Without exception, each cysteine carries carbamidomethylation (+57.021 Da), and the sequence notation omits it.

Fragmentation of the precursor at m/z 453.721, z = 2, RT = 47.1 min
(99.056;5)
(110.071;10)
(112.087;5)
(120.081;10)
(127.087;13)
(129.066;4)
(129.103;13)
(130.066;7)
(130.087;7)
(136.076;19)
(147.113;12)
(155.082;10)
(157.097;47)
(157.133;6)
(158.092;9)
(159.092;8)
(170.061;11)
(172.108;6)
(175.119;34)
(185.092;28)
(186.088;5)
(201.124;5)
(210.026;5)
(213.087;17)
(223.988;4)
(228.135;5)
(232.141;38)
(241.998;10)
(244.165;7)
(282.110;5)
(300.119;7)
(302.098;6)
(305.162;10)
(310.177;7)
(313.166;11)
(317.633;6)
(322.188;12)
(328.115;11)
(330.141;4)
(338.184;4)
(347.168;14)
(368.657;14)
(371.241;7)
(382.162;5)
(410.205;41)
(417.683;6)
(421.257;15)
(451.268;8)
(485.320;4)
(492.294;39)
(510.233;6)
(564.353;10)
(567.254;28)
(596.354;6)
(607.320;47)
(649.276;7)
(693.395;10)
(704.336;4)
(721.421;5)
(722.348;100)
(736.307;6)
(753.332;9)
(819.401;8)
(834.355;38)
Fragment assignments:
112.087: Imm-R-NH3
120.081: Imm-F
157.097: a2
158.092: y1-NH3
175.119: y1
185.092: b2
213.087: internal PD
282.110: b3-H2O
300.119: b3
302.098: internal DDA
305.162: y2-NH3
322.188: y2
328.115: internal PDD
410.205: y7^2+
421.257: y3
492.294: y4
607.320: y5
704.336: y6-H2O
722.348: y6
819.401: y7
Match: SPDDAVFR
Match confidence: almost certain, 99%
Modifications: none; Chemical formula: C39H59N11O14; Calculated mass: 905.4243 Da; Backbone bonds with an ion: 7 of 7

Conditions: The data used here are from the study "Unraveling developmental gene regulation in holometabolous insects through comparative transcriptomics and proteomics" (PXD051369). Sample origin: Bombyx mori. The sample: material: whole animal; time: pupa, day 3 post-pupation; stage: pupa. Peptides were generated by digestion with trypsin. The mass spectrometer used was Orbitrap Exploris 480, with HCD as the fragmentation method.